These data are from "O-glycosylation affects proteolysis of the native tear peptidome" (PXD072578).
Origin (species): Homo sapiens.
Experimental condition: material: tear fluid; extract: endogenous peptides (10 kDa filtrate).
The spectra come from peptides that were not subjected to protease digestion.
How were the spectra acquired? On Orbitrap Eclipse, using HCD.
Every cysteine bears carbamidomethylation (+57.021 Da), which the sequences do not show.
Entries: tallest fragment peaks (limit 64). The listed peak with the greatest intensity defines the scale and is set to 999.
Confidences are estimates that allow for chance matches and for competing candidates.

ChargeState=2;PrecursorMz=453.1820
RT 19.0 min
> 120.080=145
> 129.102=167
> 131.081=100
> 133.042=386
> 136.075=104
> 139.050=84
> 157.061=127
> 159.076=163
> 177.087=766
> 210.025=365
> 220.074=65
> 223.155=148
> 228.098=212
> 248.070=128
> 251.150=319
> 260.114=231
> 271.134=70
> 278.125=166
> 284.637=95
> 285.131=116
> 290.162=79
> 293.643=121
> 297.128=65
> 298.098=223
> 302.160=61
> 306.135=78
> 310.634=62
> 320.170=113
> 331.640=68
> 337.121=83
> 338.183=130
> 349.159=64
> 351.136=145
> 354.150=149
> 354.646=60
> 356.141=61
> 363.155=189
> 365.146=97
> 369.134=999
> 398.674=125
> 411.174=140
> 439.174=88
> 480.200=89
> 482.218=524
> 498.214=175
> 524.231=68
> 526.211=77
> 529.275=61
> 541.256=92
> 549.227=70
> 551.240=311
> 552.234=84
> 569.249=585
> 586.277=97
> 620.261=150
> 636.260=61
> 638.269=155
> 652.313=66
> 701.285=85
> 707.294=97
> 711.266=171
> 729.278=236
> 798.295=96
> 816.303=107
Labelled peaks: y2 +SA (177.087), y3 +C (337.121), b3 +ACH (369.134), b4 +L (482.218), b5 +S (569.249), b5(2+) (285.131), b6 +C (729.278), b6(2+) (365.146), b7 +S (816.303), y2-H2O (159.076), b5-H2O (551.240), b6-H2O (711.266), b6-H2O(2+) (356.141), b7-H2O (798.295), a5 (541.256), a6 (701.285), int(SC-CO) (220.074), int(HL-CO) (223.155), int(SC) (248.070), int(HL) (251.150), int(CH) (298.098), int(HLS-H2O) (320.170), int(HLS) (338.183), int(CHLS) (498.214), imm C(cam) (133.042)
Interpretation: ACHLSCSA
Match probability: 98%
Also possible: none
PTMs: only the fixed ones
Calculated mass: 904.3531 Da
Explained intensity: 58%
Backbone bonds with an ion: 5 of 7
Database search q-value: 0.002
Protein: Lysozyme C (LYZ, P61626)